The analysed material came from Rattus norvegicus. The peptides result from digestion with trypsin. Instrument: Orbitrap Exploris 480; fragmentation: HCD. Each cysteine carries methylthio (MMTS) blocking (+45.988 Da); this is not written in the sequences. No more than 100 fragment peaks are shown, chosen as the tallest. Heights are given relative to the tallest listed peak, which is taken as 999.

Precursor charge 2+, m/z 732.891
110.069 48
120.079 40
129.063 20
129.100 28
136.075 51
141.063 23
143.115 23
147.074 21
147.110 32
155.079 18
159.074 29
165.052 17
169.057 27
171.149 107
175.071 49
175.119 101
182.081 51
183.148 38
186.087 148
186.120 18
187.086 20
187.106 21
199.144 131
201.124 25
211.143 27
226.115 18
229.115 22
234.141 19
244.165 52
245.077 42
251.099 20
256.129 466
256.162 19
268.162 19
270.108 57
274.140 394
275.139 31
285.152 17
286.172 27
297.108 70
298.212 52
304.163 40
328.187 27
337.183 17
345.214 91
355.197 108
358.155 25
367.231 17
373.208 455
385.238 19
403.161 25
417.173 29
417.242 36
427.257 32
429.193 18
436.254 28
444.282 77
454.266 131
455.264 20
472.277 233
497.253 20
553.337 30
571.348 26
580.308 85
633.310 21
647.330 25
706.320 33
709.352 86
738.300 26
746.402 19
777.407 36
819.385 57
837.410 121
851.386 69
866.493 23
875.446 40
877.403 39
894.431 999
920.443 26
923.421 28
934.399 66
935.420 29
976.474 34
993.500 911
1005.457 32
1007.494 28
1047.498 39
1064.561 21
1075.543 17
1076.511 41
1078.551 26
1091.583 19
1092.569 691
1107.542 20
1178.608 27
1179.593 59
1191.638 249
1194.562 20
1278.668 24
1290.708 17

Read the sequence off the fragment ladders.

Charge 2+ and m/z 732.891 put the neutral mass of the precursor at 1463.767 Da.

y ladder from the C-terminus, baseline water + proton = 19.018:
y1 175.119: +156.101 = R
y2 304.163: +129.044 = E
y3 417.242: +113.079 = L/I
y4 580.308: +163.066 = Y
y5 709.352: +129.044 = E
y6 837.410: +128.058 = Q
y7 894.431: +57.021 = G
y8 993.500: +99.069 = V
y9 1092.569: +99.069 = V
y10 1191.638: +99.069 = V
y11 1290.708: +99.070 = V
From the final y ion to the full peptide (MH+): 174.07 = maybe S + S

Take a proton (1.007) as the start and read the b series from the N-terminus:
b2 175.071: +174.064 = maybe S + S
b3 274.140: +99.069 = V
b4 373.208: +99.068 = V
b5 472.277: +99.069 = V
b6 571.348: +99.071 = V

Partial sequence: (174.064 Da)VVVVGQEYLER. Mass does not tell L from I, so L stands for either.

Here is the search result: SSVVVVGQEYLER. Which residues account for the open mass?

- SS: calculated 174.064, observed 174.064
The whole peptide comes to 1463.762 Da, against 1463.767 measured.

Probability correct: 99%
Matched peaks: imm(Y) 136.075, a2+ 147.074, internal VV-CO 171.149, b2+ 175.071, y1+ 175.119, internal GQ 186.087, internal SV 187.106, internal VV 199.144, b3-H2O+ 256.129, b3+ 274.140, internal VVV 298.212, y2+ 304.163, a4+ 345.214, b4-H2O+ 355.197, b4+ 373.208, y3+ 417.242, a5+ 444.282, b5-H2O+ 454.266, b5+ 472.277, y8++ 497.253, b6-H2O+ 553.337, b6+ 571.348, y4+ 580.308, y5+ 709.352, y6+ 837.410, y7-NH3+ 877.403, y7+ 894.431, y8-NH3+ 976.474, y8+ 993.500, y9-NH3+ 1075.543, y9+ 1092.569, y10+ 1191.638, y11+ 1290.708